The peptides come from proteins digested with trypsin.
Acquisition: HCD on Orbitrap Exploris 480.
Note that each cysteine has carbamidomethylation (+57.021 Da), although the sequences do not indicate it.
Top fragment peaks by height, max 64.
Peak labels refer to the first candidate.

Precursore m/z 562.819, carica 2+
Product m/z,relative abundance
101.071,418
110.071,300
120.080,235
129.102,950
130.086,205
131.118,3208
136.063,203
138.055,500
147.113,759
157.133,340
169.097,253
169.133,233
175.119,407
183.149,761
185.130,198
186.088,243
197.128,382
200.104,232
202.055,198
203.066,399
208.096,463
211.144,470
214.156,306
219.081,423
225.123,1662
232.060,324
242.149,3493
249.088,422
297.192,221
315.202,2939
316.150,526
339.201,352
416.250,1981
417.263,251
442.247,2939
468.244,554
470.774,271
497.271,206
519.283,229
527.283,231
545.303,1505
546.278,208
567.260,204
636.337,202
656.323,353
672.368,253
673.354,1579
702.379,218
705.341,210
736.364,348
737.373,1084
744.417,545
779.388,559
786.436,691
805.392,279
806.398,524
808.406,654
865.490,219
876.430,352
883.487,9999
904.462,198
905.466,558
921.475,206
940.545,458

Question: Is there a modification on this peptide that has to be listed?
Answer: No, none to report.

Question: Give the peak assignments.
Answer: 147.113: y1 | 416.250: y4 | 673.354: y6 | 786.436: y7 | 883.487: y8 | 442.247: y8^2+ | 242.149: b2 | 339.201: b3 | 129.102: y1-H2O | 130.086: y1-NH3 | 527.283: y5-H2O | 656.323: y6-NH3 | 497.271: y9-H2O^2+ | 225.123: b2-NH3 | 214.156: a2 | 169.097: int(PA) | 183.149: int(PL-CO) | 211.144: int(PL) | 468.244: int(PLQE) | 636.337: int(PLQEPA) | 101.071: immonium Q

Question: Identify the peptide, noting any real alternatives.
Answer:
- LQPLQEPATK (confident)

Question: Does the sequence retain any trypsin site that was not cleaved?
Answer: No, none.

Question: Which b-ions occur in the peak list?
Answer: b2 and b3.

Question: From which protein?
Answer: Aldo-keto reductase (RL1556, Q1MJ09, Rhizobium johnstonii), residues 268 to 277 (other genes whose proteins hold it: 17).

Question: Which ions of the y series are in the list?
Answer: y1, y4, y6, y7 and y8.